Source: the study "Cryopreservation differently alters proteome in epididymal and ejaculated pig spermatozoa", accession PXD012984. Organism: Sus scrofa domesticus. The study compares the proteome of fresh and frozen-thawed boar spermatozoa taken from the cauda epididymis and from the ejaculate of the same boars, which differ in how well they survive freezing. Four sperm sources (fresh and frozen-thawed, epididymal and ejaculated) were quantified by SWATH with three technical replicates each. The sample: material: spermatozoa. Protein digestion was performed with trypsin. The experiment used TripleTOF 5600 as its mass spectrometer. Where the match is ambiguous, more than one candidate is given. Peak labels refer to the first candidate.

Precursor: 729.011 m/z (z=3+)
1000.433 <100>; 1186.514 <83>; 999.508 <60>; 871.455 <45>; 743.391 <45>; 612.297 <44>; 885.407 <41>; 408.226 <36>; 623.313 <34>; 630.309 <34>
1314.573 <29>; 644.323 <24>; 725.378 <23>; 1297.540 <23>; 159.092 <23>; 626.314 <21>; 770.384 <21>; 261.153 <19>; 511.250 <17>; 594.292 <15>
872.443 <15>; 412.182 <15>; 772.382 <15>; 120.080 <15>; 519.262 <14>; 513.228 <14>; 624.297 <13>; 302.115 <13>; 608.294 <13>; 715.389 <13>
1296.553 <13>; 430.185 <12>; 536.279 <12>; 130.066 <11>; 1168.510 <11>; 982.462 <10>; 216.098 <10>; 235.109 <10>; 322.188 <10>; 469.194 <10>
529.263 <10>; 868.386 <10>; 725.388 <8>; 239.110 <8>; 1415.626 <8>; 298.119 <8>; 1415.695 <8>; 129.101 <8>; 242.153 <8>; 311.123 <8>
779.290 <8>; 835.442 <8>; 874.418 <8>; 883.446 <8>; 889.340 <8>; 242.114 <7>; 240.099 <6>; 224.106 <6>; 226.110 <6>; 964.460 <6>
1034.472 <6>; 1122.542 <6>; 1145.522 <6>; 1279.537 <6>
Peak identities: 120.08 F immonium; 129.10 y1-H2O; 159.09 W immonium; 216.10 internal-SQ; 235.11 internal-FS; 242.11 internal-PSG; 261.15 y2; 302.12 internal-WD; 408.23 y3; 511.25 b6-H2O; 519.26 y4-NH3; 529.26 b6; 536.28 y4; 612.30 b7-H2O; 623.31 y5; 630.31 b7; 725.38 b8-H2O; 743.39 b8; 770.38 y6; 868.39 y7-NH3; 871.46 b9; 885.41 y7; 999.51 b10; 1000.43 y8; 1034.47 y18-H2O++; 1168.51 y9-H2O; 1186.51 y9; 1296.55 y10-H2O; 1297.54 y10-NH3; 1314.57 y10; 1415.63 b13
Sequence: VPSGSTTLQQWDDFSQFNK
Certainty: 0.98
Modified residues: none | Elemental formula: C97H141N25O33 | Monoisotopic mass: 2184.0124 Da | Intensity explained: 71% | Protein: Tektin (TEKT2, F1SV60)